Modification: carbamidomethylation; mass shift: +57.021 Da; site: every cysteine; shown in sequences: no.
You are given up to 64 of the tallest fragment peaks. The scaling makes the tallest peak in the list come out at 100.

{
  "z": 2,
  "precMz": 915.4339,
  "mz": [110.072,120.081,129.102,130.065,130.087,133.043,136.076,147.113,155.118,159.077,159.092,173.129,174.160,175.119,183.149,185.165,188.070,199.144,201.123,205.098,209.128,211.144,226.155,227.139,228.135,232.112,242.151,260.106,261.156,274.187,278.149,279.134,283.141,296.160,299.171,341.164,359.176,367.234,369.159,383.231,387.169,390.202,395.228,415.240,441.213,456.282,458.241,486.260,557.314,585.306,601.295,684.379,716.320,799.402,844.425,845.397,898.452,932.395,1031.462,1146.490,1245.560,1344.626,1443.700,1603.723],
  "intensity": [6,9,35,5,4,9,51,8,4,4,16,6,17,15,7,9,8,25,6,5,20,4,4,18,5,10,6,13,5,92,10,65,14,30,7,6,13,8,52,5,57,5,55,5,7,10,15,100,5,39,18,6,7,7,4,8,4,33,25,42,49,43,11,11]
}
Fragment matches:
* 175.119 = y(1) +R
* 274.187 = y(2) +V
* 601.295 = y(5) +DPD
* 716.320 = y(6) +D
* 932.395 = y(8) +SE
* 1031.462 = y(9) +V
* 1146.490 = y(10) +D
* 1245.560 = y(11) +V
* 1344.626 = y(12) +V
* 1443.700 = y(13) +V
* 1603.723 = y(14) +C
* 227.139 = b(2) +[+26.0157]-VT
* 387.169 = b(3) +C
* 585.306 = b(5) +VV
* 684.379 = b(6) +V
* 799.402 = b(7) +D
* 209.128 = b(2)-H2O
* 369.159 = b(3)-H2O
* 199.144 = a(2)
* 359.176 = a(3)
* 557.314 = a(5)
* 232.112 = int. CV-CO
* 260.106 = int. CV
* 458.241 = int. CVVV
* 133.043 = Imm-C(cam)
Candidate: [+26.0157]-VTCVVVDVSEDDPDVR (prob. 0.85) or another sequence or form (prob. 0.15)
Mods: an acetaldehyde adduct on the N-terminus; Calculated mass: 1828.8513 Da; Share of listed intensity explained: 53%; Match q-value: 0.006; From protein: MAb 110 heavy chain (HC, A0A0F7QZE4); Organism: Mus musculus; Measured neutral mass: 1828.853 Da; Residues whose order the peaks leave open: V1-T2, S9-E10, D12-D14

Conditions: Sampled organism(s): Mus musculus. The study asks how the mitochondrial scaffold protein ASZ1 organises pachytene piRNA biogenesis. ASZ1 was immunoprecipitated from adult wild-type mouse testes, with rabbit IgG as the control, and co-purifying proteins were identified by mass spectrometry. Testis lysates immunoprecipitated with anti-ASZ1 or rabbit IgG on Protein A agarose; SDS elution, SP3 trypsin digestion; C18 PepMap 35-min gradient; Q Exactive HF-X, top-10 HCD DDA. Sample conditions: material: testis; genotype: wild type; time: adult; extract: immunoprecipitate. The digest was prepared with trypsin. Note that fragments of known charge are reported as if singly charged.